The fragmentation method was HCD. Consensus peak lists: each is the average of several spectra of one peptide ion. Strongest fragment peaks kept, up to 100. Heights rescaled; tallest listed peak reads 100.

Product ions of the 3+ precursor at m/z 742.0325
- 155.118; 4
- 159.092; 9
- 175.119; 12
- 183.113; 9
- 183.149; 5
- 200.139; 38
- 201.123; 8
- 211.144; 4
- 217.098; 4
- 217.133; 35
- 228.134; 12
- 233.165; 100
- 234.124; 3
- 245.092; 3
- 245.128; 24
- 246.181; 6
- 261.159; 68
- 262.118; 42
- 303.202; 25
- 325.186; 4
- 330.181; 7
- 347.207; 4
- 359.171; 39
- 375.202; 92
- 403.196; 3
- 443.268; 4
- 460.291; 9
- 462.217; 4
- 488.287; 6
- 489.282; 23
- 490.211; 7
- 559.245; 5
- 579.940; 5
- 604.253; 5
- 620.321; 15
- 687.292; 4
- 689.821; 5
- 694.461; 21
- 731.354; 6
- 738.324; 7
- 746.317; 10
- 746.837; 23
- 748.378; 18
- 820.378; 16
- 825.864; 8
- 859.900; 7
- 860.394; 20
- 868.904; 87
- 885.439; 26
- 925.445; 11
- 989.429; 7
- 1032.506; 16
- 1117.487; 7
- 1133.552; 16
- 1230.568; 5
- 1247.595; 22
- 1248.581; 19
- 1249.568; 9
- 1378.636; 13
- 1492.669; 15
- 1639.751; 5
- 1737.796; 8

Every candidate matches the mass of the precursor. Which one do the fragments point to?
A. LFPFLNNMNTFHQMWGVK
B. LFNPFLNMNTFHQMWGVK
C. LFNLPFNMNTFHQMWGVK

Answer C: LFNLPFNMNTFHQMWGVK. Looking at matched b and y ions, we get 15 for A, 16 for B and 20 for C.

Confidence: secure, 99%
Peaks accounted for:
immonium W	159.092
internal-LP-CO	183.149
internal-NL-CO	200.139
internal-LP	211.144
internal-PF-CO	217.133
internal-NL	228.134
a_2+	233.165
internal-FN-CO	234.124
internal-PF	245.128
y_2+	246.181
b_2+	261.159
internal-FN	262.118
y_3+	303.202
internal-NLP	325.186
a_3+	347.207
internal-PFN	359.171
b_3+	375.202
a_4+	460.291
b_4+	488.287
y_4+	489.282
internal-PFNM	490.211
internal-PFNMN	604.253
y_5+	620.321
y_11++	689.821
y_6-NH3+	731.354
y_12-NH3++	738.324
y_12++	746.837
y_6+	748.378
y_13++	820.378
b_14-NH3++	859.900
y_14-NH3++	860.394
y_14++	868.904
y_7+	885.439
y_15++	925.445
y_8+	1032.506
y_9+	1133.552
y_10-NH3+	1230.568
y_10+	1247.595
y_10+ iso1	1248.581
y_10+ iso2	1249.568
y_11+	1378.636
y_12+	1492.669
y_13+	1639.751